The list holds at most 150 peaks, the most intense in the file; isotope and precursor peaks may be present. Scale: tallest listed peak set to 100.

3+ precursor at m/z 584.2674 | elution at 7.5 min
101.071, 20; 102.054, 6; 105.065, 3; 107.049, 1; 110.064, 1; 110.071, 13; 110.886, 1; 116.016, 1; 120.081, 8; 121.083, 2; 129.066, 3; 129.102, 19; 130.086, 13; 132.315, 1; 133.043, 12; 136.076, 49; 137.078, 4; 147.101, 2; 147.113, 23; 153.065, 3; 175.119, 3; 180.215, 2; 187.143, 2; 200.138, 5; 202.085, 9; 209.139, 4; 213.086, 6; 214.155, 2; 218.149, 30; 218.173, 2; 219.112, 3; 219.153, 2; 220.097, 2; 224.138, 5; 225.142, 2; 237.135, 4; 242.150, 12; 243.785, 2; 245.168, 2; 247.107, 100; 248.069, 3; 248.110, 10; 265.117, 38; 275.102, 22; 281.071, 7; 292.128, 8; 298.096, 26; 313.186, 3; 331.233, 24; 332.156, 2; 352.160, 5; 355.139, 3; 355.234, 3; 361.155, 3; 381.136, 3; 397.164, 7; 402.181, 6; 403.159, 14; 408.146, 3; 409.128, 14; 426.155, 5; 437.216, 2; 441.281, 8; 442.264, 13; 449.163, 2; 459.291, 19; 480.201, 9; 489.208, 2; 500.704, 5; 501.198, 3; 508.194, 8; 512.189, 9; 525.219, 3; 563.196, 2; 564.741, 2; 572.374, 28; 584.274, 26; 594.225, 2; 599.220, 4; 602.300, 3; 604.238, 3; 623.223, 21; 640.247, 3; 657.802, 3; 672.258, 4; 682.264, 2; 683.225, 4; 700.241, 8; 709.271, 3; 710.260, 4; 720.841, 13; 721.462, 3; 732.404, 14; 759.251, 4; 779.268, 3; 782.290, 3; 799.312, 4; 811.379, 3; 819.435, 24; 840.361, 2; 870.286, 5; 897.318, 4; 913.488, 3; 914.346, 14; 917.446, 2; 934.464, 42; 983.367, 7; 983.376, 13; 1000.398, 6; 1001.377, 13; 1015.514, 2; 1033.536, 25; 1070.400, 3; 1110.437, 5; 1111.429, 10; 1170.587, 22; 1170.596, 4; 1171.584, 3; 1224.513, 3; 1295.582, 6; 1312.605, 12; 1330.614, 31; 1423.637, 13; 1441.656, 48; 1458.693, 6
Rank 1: EYQC(cam)HVDSC(cam)LQLAK [almost certain, 99%]
Modified residues: carbamidomethylation on C4 and carbamidomethylation on C9
Formula: C73H115N21O25S2
Monoisotopic mass: 1749.7814 Da
Precursor mass error: -0.6 ppm
Explained intensity: 63%
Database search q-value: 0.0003
Measured neutral mass: 1749.780 Da
Order not shown by the fragments: none
Labelled peaks:
147.11	y1
218.15	y2
331.23	y3
459.29	y4
572.37	y5
732.40	y6
819.44	y7
934.46	y8
1033.54	y9
1170.60	y10
1330.61	y11
1458.69	y12
811.38	y13 2+
129.10	y1-H2O
130.09	y1-NH3
200.14	y2-H2O
441.28	y4-H2O
442.26	y4-NH3
917.45	y8-NH3
1015.51	y9-H2O
1312.61	y11-H2O
1441.66	y12-NH3
720.84	y12-H2O 2+
275.10	b2-H2O
403.16	b3-H2O
563.20	b4-H2O
700.24	b5-H2O
799.31	b6-H2O
914.35	b7-H2O
1001.38	b8-H2O
501.20	b8-H2O 2+
102.05	a1
265.12	a2
209.14	internal HV-CO
214.16	internal LQ-CO
237.14	internal HV
242.15	internal LQ
248.07	internal SC(cam)
292.13	internal YQ
298.10	internal C(cam)H
313.19	internal QLA
352.16	internal HVD
355.23	internal LQL
361.16	internal SC(cam)L
397.16	internal C(cam)HV
402.18	internal C(cam)LQ
426.16	internal QC(cam)H
489.21	internal SC(cam)LQ
512.19	internal C(cam)HVD
525.22	internal QC(cam)HV
101.07	imm(Q)
110.07	imm(H)
133.04	imm(C(cam))
136.08	imm(Y)
137.08	imm(Y) isotope
219.15	y2 isotope

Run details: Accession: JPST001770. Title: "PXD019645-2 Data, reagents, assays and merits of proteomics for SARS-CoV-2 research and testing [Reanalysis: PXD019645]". The sample was digested using trypsin. Instrument of acquisition: Orbitrap Fusion Lumos.